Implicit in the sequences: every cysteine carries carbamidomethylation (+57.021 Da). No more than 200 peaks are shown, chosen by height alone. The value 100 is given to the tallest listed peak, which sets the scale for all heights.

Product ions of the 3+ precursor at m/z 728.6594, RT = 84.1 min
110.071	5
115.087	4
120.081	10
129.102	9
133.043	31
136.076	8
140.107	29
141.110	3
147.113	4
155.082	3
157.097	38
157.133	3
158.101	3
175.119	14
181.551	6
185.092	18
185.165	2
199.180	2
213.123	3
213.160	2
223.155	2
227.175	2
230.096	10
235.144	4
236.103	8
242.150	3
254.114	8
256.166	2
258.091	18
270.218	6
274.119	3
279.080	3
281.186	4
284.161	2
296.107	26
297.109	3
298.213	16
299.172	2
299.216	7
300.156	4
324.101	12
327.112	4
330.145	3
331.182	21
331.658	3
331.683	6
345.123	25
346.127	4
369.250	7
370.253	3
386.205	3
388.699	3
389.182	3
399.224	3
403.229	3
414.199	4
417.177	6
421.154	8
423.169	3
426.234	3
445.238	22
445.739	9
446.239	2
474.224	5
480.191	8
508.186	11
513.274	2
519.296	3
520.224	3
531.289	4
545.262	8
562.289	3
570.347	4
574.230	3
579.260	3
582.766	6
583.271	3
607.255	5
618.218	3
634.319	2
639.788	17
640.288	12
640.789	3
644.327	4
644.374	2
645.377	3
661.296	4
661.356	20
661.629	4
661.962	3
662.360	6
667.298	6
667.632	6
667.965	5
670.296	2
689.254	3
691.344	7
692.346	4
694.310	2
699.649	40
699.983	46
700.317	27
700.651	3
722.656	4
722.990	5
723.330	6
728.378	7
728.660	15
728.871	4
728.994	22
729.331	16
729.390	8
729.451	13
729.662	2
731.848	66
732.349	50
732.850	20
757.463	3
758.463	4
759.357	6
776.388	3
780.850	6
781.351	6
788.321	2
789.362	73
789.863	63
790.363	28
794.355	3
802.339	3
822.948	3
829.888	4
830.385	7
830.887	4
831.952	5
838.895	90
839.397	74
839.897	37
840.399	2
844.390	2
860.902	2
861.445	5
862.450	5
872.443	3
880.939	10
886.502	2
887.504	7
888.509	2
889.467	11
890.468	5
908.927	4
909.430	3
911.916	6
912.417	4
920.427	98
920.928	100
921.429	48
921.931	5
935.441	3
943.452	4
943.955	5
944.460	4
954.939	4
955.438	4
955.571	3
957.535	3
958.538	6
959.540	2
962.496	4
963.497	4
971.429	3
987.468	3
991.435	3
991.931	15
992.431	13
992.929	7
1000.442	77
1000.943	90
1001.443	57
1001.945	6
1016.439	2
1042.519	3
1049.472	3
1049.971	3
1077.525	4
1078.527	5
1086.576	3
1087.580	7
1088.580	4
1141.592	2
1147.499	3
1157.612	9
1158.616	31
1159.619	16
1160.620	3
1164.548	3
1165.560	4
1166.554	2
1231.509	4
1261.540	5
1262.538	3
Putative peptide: SPCYVDK(prop)NCDLDVACRR
Estimated confidence: highly likely
Molecular formula: C88H142N28O31S3; Calculated monoisotopic mass: 2182.9558 Da; Mass error: +0.3 ppm; Matched intensity: 78%; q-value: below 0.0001; Organism: Homo sapiens; Neutral mass: 2182.956 Da
Fragment assignments: 133.043 = imm C(cam), 136.076 = imm Y, 157.097 = a2, 158.101 = a2 13C, 175.119 = y1, 185.092 = b2, 230.096 = PC-CO internal, 258.091 = PC internal, 296.107 = CY-CO internal, 297.109 = CY-CO internal 13C, 299.172 = K(prop)N internal, 300.156 = DK(prop) internal, 324.101 = CY internal, 327.112 = b3-H2O, 331.182 = y5^2, 331.683 = y5^2 13C, 345.123 = b3, 346.127 = b3 13C, 388.699 = y6^2, 399.224 = VDK(prop) internal, 414.199 = DK(prop)N internal, 421.154 = PCY internal, 423.169 = CYV internal, 445.238 = y7^2, 445.739 = y7^2 13C, 446.239 = y7^2 13C2, 474.224 = y3-NH3, 480.191 = a4, 508.186 = b4, 520.224 = PCYV internal, 545.262 = y4-NH3, 562.289 = y4, 574.230 = DK(prop)NC internal, 579.260 = a5, 582.766 = y9^2, 583.271 = y9^2 13C, 607.255 = b5, 639.788 = y10^2, 640.288 = y10^2 13C, 640.789 = y10^2 13C2, 644.327 = y5-NH3, 661.356 = y5, 662.360 = y5 13C, 667.298 = y15^3, 667.632 = y15^3 13C, 667.965 = y15^3 13C2, 699.649 = y16^3, 699.983 = y16^3 13C, 700.317 = y16^3 13C2, 700.651 = y16^3 13C3, 722.656 = parent-H2O^3, 722.990 = parent-H2O^3 13C, 723.330 = parent-H2O^3 13C2, 728.660 = parent^3, 728.994 = parent^3 13C, 729.331 = parent^3 13C2, 729.662 = parent^3 13C3, 731.848 = y11^2, 732.349 = y11^2 13C, 732.850 = y11^2 13C2, 759.357 = y6-NH3, 776.388 = y6, 780.850 = y12-NH3^2, 781.351 = y12-NH3^2 13C, 789.362 = y12^2, 789.863 = y12^2 13C, 790.363 = y12^2 13C2, 829.888 = y13-H2O^2, 830.385 = y13-NH3^2, 830.887 = y13-NH3^2 13C, 838.895 = y13^2, 839.397 = y13^2 13C, 839.897 = y13^2 13C2, 840.399 = y13^2 13C3, 872.443 = y7-NH3, 889.467 = y7, 890.468 = y7 13C, 911.916 = y14-NH3^2, 912.417 = y14-NH3^2 13C, 920.427 = y14^2, 920.928 = y14^2 13C, 921.429 = y14^2 13C2, 921.931 = y14^2 13C3, 987.468 = y8-NH3, 991.435 = y15-H2O^2, 991.931 = y15-NH3^2, 992.431 = y15-NH3^2 13C, 992.929 = y15-NH3^2 13C2, 1000.442 = y15^2, 1000.943 = y15^2 13C, 1001.443 = y15^2 13C2, 1001.945 = y15^2 13C3, 1147.499 = y9-NH3, 1261.540 = y10-NH3, 1262.538 = y10-NH3 13C

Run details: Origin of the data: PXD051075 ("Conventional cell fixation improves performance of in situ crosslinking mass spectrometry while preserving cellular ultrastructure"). Species in the dataset: Escherichia coli and Homo sapiens. Sample conditions: strain: A549; material: cells; treatment: no fixation; dose: 1 mM labeling reagent; time: 30 min labeling; medium: Ham's F-12K with 10% FBS. Peptides were produced with trypsin as the protease. Run on Orbitrap Eclipse, fragmented with HCD.